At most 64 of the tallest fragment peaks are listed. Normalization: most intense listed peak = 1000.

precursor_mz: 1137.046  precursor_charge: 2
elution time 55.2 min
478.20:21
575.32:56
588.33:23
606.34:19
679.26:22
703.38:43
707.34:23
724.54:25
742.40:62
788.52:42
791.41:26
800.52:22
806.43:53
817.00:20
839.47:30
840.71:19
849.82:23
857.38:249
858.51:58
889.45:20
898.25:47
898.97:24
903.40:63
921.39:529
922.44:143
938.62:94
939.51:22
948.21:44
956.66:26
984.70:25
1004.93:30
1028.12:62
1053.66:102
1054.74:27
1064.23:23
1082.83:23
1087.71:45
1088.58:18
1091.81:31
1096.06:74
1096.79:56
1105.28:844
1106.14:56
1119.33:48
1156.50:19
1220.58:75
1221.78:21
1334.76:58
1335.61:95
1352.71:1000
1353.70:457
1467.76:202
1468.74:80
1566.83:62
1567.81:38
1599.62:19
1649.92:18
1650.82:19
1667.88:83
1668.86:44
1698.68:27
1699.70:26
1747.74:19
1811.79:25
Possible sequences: {"M(ox)ASGDKTVDPSDDTYVLTLTK": "99%"}
Monoisotopic mass: 2272.0781 Da | Bonds covered: 12 of 20 | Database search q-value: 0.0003 | Stretches of unproven order: M1-A2, G4-D5, P10-D12, T14-Y15, T18-K21
Assignments: 478.20 b5+ | 575.32 y5+ | 588.33 b6-H2O+ | 606.34 b6+ | 679.26 a7+ | 707.34 b7+ | 788.52 b8-H2O+ | 806.43 b8+ | 903.40 b9-H2O+ | 921.39 b9+ | 922.44 b9+ 13C | 938.62 y8+ | 939.51 y8+ 13C | 984.70 y18++ | 1028.12 y19++ | 1053.66 y9+ | 1054.74 y9+ 13C | 1220.58 b12+ | 1334.76 y12-H2O+ | 1335.61 b13+ | 1352.71 y12+ | 1353.70 y12+ 13C | 1467.76 y13+ | 1468.74 y13+ 13C | 1566.83 y14+ | 1567.81 y14+ 13C | 1599.62 b15+ | 1649.92 y15-H2O+ | 1667.88 y15+ | 1668.86 y15+ 13C | 1698.68 b16+ | 1699.70 b16+ 13C | 1811.79 b17+

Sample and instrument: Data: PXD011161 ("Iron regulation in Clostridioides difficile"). The sample derives from Clostridioides difficile 050-P50-2011. Sample details: material: cells (cytoplasmic proteome); genotype: wild type; treatment: low iron; dose: 0.2 µM iron; time: exponential growth phase; medium: Clostridium difficile minimal medium (CDMM). Proteins were subjected to digestion with trypsin. Setup: LTQ Orbitrap Elite, CID. Low-resolution MS/MS; allow 0.5 m/z on fragment masses.